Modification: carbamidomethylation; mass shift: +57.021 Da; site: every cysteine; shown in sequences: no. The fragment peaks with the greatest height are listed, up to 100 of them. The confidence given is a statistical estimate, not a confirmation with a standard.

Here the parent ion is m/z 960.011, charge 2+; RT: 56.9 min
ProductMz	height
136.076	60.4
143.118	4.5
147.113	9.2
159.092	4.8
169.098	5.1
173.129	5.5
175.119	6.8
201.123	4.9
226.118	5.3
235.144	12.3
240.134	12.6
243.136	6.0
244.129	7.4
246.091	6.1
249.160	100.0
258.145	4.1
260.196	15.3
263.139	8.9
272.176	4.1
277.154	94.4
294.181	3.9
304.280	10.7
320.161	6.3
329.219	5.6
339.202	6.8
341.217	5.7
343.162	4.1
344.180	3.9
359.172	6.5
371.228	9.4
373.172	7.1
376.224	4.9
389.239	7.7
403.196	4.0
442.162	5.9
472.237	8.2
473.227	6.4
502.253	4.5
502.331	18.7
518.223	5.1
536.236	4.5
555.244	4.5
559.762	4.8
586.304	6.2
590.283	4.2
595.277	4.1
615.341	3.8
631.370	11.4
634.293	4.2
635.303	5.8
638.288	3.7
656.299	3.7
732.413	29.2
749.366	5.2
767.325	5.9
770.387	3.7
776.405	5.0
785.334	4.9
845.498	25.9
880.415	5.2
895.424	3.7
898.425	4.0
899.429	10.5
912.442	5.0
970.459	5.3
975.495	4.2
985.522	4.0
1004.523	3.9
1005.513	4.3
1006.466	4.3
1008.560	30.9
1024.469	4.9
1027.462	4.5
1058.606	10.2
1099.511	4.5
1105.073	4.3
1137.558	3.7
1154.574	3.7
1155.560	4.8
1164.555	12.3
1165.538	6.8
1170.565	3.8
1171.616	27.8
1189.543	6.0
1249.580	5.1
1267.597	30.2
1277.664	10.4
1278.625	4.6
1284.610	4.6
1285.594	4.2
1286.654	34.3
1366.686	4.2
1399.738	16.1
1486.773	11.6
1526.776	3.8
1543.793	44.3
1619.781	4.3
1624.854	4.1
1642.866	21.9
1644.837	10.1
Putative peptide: IYVGSLDYYLTELEIK
Posterior probability: 99%
Modifications: none; Theoretical neutral mass: 1917.9975 Da; Matched intensity: 65%; Backbone bonds with an ion: 14 of 15; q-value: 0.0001; Protein's organism: Toxoplasma gondii; Measured neutral mass: 1918.007 Da
Peak labels:
y1: 147.113
y2: 260.196
y3: 389.239
y4: 502.331
y5: 631.370
y6: 732.413
y7: 845.498
y8: 1008.560
y9: 1171.616
y10: 1286.654
y11: 1399.738
y12: 1486.773
y13: 1543.793
y14: 1642.866
b2: 277.154
b3: 376.224
y3-H2O: 371.228
y13-NH3: 1526.776
y14-H2O: 1624.854
a2: 249.160
int. SL-CO: 173.129
int. SL: 201.123
int. VGS-H2O: 226.118
int. YV-CO: 235.144
int. GSL-H2O: 240.134
int. EL: 243.136
int. VGS: 244.129
int. GSL: 258.145
int. YV: 263.139
int. YVG: 320.161
int. LTE: 344.180
int. GSLD: 373.172
int. DYY: 442.162
int. TELE: 473.227
int. LDYY: 555.244
imm. Y: 136.076
Looks chimeric with: NMITGTSQADVALLVVPAEAGGFEGAFSK (3+, m/z 960.82): b2 246.091, b3 359.172, y9 899.429, y10 970.459, y11 1099.511, y13 1267.597

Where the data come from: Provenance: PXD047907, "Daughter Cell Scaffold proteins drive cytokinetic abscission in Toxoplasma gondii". Origin (species): Toxoplasma gondii GT1. Tachyzoite lysates immunoprecipitated with anti-HA (Protein A beads); inputs urea/trypsin digested, IPs digested with iST kit (Trypsin/LysC); nanoLC C18 90 min gradient on Q Exactive HF, DDA top20 HCD. Conditions of this sample: material: tachyzoites. Proteins were subjected to digestion with trypsin.